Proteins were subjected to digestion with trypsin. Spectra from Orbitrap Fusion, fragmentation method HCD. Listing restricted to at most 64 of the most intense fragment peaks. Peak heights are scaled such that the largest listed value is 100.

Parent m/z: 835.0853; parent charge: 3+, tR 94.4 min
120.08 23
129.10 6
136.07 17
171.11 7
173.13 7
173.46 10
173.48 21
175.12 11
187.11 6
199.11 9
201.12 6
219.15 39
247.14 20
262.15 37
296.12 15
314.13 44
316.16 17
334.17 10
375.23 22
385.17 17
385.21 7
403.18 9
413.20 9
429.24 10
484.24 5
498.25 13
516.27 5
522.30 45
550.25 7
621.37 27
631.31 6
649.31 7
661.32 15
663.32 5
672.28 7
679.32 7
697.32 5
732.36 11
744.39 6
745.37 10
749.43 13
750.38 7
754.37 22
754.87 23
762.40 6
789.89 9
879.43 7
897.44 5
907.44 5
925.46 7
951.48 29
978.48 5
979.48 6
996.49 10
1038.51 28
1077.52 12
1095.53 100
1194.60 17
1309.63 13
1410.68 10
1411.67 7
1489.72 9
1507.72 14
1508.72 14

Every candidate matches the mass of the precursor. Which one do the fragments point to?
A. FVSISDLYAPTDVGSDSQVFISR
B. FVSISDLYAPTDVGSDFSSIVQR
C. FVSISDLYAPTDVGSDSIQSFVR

Candidate A: FVSISDLYAPTDVGSDSQVFISR. b and y ion matches: 21 for A, 16 for B and 17 for C.

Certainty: 0.99
Ions assigned: 120.08 Imm-F; 136.07 Imm-Y; 171.11 int PT-CO; 173.13 int SI-CO; 175.12 y1; 187.11 int VS; 199.11 int PT; 201.12 int SI; 219.15 a2; 247.14 b2; 262.15 y2; 296.12 int PTD-H2O; 314.13 int PTD; 334.17 b3; 375.23 y3; 385.17 int APTD; 403.18 int SISD; 413.20 int PTDV; 429.24 b4-H2O; 522.30 y4; 621.37 y5; 631.31 b6-H2O; 649.31 b6; 697.32 y13-NH3++; 744.39 b7-H2O; 745.37 y14-H2O++; 749.43 y6; 754.37 y14++; 754.87 y14++ M+1; 762.40 b7; 789.89 y15++; 925.46 b8; 951.48 y8; 978.48 b9-H2O; 979.48 b9-H2O M+1; 996.49 b9; 1038.51 y9; 1077.52 y10-H2O; 1095.53 y10; 1194.60 b11; 1309.63 b12; 1410.68 y13; 1489.72 y14-H2O; 1507.72 y14; 1508.72 y14 M+1